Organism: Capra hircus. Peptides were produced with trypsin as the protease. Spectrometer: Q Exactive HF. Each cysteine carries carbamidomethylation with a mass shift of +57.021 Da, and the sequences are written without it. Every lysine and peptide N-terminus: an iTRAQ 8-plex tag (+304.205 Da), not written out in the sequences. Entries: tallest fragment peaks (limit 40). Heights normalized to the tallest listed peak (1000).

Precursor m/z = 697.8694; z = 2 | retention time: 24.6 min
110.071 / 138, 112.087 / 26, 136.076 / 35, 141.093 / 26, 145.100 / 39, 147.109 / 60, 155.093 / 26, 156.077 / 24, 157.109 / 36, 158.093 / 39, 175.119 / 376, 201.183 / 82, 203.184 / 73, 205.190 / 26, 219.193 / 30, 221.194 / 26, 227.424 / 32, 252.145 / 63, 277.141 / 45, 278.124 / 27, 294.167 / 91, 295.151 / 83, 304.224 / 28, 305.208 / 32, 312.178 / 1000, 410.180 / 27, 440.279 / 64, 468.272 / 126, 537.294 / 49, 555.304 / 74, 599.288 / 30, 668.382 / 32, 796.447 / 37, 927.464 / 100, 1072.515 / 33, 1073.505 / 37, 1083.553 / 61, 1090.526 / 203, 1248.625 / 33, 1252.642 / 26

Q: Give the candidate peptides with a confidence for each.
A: YSLQTADHR - 0.99

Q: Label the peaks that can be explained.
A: [(110.07, "Imm-H"), (112.09, "Imm-R-NH3"), (136.08, "Imm-Y"), (157.11, "y1-H2O"), (158.09, "y1-NH3"), (175.12, "y1"), (294.17, "y2-H2O"), (295.15, "y2-NH3"), (312.18, "y2"), (410.18, "y3-NH3"), (440.28, "a1"), (468.27, "b1"), (537.29, "b2-H2O"), (555.30, "b2"), (599.29, "y5"), (668.38, "b3"), (796.45, "b4"), (927.46, "y8"), (1083.55, "b7")]

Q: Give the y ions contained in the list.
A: y1, y2, y5 and y8.

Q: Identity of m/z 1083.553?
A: The peak at m/z 1083.553 comes from b7, that is, the first 7 residues (YSLQTAD), charge 1+.

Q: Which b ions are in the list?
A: b1, b2, b3, b4 and b7.